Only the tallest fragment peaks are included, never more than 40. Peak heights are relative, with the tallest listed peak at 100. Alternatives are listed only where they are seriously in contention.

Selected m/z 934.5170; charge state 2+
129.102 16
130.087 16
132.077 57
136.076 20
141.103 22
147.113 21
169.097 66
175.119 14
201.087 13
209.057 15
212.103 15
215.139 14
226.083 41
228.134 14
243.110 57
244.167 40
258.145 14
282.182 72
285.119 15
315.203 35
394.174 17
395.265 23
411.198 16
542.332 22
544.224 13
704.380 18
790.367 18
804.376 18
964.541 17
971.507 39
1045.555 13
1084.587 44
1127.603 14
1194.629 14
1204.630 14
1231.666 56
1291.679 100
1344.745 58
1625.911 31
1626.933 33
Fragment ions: 129.102 (y1-H2O) | 130.087 (y1-NH3) | 141.103 (int. PA-CO) | 147.113 (y1) | 169.097 (int. PA) | 226.083 (b2-NH3) | 243.110 (b2) | 244.167 (y2) | 282.182 (int. PAI) | 315.203 (y3) | 394.174 (b4-NH3) | 395.265 (int. PAIL) | 411.198 (b4) | 542.332 (int. PAILF) | 971.507 (y9) | 1084.587 (y10) | 1231.666 (y11) | 1344.745 (y12) | 1625.911 (y15)
Likeliest peptide: NQPAILFIDEIDAIAPK, secure
Modifications: none
Elemental formula: C86H138N20O26
Error: +5.5 ppm
Share of listed intensity explained: 60%
Bond coverage: 9 of 16
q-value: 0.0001

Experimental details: Digestion of the proteins employed trypsin. Fragment ions were generated by HCD.